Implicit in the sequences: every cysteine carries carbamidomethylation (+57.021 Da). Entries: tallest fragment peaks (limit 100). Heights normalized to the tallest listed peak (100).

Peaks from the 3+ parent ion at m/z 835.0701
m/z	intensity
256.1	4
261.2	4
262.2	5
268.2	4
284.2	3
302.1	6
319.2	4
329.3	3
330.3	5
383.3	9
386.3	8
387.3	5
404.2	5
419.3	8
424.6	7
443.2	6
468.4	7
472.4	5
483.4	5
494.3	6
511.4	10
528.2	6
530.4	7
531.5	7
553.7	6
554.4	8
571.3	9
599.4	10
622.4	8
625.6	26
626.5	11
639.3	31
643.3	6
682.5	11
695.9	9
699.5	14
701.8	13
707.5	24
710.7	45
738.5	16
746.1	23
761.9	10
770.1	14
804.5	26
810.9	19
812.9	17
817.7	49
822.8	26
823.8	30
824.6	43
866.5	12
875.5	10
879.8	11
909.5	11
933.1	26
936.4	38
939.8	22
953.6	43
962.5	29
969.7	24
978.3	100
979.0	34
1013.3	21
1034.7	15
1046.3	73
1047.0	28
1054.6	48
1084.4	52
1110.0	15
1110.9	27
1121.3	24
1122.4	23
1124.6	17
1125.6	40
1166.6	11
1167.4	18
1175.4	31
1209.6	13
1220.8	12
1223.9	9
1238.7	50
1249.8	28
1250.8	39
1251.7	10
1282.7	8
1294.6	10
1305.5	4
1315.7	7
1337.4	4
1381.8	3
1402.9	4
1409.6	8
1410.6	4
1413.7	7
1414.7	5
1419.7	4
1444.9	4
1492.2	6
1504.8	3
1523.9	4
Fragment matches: 268.2 -> y2, 383.3 -> y3, 511.4 -> y4, 639.3 -> y5, 738.5 -> y6, 866.5 -> y7, 1209.6 -> y10, 1419.7 -> y12, 710.7 -> y12++, 746.1 -> y13++, 939.8 -> y16++, 1121.3 -> y19++, 1084.4 -> b9, 1294.6 -> b11, 1409.6 -> b12, 761.9 -> b13++, 933.1 -> b16++, 1175.4 -> b20++, 494.3 -> y4-NH3, 1504.8 -> b13-H2O, 1013.3 -> b8 or y17++, 1410.6 -> b12 M+1
Best candidate: YVDTFEEEAPIDLDQVQQDLK[Label:13C(6)15N(2)], probability 99%
Backbone bonds with an ion: 14 of 20 | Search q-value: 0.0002 | Protein's organism: Staphylococcus aureus | Residues whose order the peaks leave open: Y1-V2, D3-F5, P10-I11

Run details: The sample was obtained from Staphylococcus aureus subsp. aureus str. Newman. Sample conditions: strain: Newman; material: cells; medium: chemically defined medium without methionine; treatment: methionine addition after methionine deprivation; dose: 10 mM methionine. Digestion: trypsin. Fragment tolerance: 0.5 m/z.